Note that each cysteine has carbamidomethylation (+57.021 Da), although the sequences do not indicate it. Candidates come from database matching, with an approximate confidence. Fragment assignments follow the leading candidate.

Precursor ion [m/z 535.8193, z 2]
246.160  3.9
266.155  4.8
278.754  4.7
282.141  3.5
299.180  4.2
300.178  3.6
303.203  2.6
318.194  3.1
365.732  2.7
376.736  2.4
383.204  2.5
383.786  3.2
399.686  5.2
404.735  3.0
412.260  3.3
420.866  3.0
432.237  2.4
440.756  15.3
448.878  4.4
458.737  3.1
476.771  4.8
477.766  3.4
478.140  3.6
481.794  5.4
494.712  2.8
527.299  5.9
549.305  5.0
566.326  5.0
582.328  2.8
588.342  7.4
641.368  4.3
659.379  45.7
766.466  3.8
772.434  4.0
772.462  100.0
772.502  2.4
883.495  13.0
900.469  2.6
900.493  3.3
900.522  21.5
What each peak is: 588.342 y4; 659.379 y5; 772.462 y6; 299.180 b3; 412.260 b4; 527.299 parent-NH3^2
Ranking:
1. RAALAARWR [0.70]

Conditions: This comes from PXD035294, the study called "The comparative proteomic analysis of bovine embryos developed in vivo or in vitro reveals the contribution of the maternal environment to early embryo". The sample was sourced from Bos taurus. The protease here was trypsin. Mass spectrometer: timsTOF.